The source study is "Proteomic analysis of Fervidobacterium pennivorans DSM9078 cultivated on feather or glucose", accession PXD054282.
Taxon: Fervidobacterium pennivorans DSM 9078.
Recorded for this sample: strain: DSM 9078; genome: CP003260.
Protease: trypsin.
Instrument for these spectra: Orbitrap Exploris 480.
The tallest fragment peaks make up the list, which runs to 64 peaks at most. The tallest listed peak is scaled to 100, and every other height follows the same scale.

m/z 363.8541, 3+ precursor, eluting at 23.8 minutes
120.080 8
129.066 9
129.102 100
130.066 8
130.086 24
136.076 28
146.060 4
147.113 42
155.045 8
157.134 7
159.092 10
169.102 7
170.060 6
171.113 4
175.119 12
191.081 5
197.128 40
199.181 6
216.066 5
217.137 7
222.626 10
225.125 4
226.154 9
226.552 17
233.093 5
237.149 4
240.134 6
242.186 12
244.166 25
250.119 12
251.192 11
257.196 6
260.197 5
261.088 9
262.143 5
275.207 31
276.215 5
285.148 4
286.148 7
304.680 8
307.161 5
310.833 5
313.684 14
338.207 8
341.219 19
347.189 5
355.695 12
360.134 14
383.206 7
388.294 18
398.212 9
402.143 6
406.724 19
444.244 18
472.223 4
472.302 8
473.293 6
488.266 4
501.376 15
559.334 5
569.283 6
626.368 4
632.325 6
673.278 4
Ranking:
- NYWREPPK 0.99
Chemical formula: C51H72N14O13 | Monoisotopic mass: 1088.5403 Da | Share of listed intensity explained: 47% | Cleavages seen: 5 of 7 | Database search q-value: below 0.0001 | Protein: ABC-type dipeptide transport system, periplasmic component (Ferpe_0761, H9UBI5) | Position in protein: 276-283 | Taxon: Fervidobacterium pennivorans | Observed mass: 1088.540 Da | Cleavage: one end was not made by the enzyme
Matched peaks: 129.102 [y_1-H2O], 130.086 [y_1-NH3], 136.076 [immonium Y], 147.113 [y_1], 159.092 [immonium W], 171.113 [y_3(2+)], 226.154 [y_2-H2O], 244.166 [y_2], 250.119 [a_2], 261.088 [b_2-NH3], 304.680 [y_5-H2O(2+)], 313.684 [y_5(2+)], 341.219 [y_3], 383.206 [internal-REP], 398.212 [y_6-NH3(2+)], 406.724 [y_6(2+)], 472.223 [b_7(2+)], 569.283 [internal-WREP], 626.368 [y_5]